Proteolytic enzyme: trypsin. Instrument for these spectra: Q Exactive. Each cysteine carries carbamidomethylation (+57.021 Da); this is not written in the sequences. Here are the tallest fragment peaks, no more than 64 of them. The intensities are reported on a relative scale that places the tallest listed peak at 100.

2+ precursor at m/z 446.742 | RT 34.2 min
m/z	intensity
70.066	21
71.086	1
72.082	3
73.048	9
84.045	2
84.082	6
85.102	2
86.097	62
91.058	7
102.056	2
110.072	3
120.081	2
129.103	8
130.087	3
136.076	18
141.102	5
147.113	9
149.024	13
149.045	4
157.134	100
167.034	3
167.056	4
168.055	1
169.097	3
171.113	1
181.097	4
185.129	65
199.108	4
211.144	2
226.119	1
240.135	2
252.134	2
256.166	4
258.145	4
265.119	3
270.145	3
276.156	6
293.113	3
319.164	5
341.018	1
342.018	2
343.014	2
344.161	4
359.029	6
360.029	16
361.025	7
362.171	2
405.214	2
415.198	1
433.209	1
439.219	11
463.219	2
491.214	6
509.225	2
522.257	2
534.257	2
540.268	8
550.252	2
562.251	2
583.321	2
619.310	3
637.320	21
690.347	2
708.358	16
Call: ALAPTYEK (prob. 0.99)
PTMs: none
Chemical formula: C41H65N9O13
Calculated monoisotopic mass: 891.4702 Da
Intensity explained: 80%
Bond coverage: 6 of 7
Neutral mass: 891.469 Da
Fragment annotation:
m/z 147.113: y1+
m/z 276.156: y2+
m/z 439.219: y3+
m/z 540.268: y4+
m/z 637.320: y5+
m/z 319.164: y5++
m/z 708.358: y6+
m/z 185.129: b2+
m/z 256.166: b3+
m/z 129.103: y1-H2O+
m/z 130.087: y1-NH3+
m/z 258.145: y2-H2O+
m/z 522.257: y4-H2O+
m/z 619.310: y5-H2O+
m/z 690.347: y6-H2O+
m/z 157.134: a2+
m/z 141.102: AP-CO internal
m/z 169.097: AP internal
m/z 171.113: PT-CO internal
m/z 181.097: PT-H2O internal
m/z 199.108: PT internal
m/z 252.134: APT-H2O internal
m/z 265.119: TY internal
m/z 270.145: APT internal
m/z 293.113: YE internal
m/z 344.161: PTY-H2O internal
m/z 362.171: PTY internal
m/z 433.209: APTY internal
m/z 491.214: PTYE internal
m/z 70.066: immonium P
m/z 84.045: immonium E-H2O
m/z 84.082: immonium K-NH3
m/z 86.097: immonium L/I
m/z 102.056: immonium E
m/z 136.076: immonium Y